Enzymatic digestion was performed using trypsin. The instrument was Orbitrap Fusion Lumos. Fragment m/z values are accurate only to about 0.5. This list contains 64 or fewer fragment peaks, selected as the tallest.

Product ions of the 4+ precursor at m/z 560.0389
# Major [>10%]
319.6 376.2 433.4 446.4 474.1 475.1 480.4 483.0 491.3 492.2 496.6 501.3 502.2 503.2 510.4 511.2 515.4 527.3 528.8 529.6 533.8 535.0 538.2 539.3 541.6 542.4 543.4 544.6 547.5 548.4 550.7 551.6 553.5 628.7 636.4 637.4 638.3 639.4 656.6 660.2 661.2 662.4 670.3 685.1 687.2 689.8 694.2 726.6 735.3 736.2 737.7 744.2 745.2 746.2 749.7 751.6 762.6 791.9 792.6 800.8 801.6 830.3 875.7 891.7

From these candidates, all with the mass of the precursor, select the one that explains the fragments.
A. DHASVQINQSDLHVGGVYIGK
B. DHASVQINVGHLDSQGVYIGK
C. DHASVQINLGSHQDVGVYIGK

Choose B, DHASVQINVGHLDSQGVYIGK. A count of matched b and y ions gives 21 for A, 24 for B and 21 for C.

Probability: 0.99
Peak labels:
| m/z | ion |
|---|---|
| 433.4 | b8 2+ |
| 480.4 | y4 |
| 483.0 | b9 2+ |
| 510.4 | b5 |
| 636.4 | y6 |
| 638.3 | b6 |
| 639.4 | b6 isotope |
| 687.2 | y13 2+ |
| 694.2 | b13 2+ |
| 737.7 | b14 2+ |
| 744.2 | y14 2+ |
| 800.8 | y15 2+ |